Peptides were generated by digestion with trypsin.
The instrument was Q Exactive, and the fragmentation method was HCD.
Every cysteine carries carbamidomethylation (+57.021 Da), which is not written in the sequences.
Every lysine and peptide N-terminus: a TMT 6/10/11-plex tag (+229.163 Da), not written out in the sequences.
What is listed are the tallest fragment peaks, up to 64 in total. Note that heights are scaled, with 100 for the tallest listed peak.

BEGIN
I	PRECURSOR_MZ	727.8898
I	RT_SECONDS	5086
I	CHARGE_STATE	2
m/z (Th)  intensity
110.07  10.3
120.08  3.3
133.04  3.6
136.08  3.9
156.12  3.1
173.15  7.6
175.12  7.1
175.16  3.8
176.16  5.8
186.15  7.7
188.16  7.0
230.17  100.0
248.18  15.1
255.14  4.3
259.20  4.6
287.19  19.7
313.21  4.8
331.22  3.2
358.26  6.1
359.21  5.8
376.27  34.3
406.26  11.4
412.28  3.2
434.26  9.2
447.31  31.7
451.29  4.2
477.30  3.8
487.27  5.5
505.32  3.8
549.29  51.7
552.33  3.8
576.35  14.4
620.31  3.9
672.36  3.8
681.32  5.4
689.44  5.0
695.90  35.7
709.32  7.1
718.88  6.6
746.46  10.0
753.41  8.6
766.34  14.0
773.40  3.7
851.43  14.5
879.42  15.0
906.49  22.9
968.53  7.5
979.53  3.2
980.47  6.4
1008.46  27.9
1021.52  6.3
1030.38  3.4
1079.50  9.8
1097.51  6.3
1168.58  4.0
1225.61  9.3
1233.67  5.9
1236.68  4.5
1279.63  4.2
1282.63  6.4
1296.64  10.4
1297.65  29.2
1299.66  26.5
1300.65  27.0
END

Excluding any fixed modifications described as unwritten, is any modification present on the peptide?
No, there is none to report.

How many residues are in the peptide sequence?
A total of 9 residues.

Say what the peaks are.
  376.27 y1
  447.31 y2
  576.35 y3
  689.44 y4
  746.46 y5
  906.49 y6
  1021.52 y7
  1168.58 y8
  287.19 b1
  434.26 b2
  549.29 b3
  709.32 b4
  766.34 b5
  879.42 b6
  1008.46 b7
  1079.50 b8
  358.26 y1-H2O
  259.20 a1
  406.26 a2
  681.32 a4
  851.43 a6
  980.47 a7
  718.88 parent-H2O++
  120.08 Imm-F
  133.04 Imm-C(cam)
  230.17 whole tag

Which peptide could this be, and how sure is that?
- GFDCGLEAK (confidence 0.99)

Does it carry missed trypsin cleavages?
No site was missed.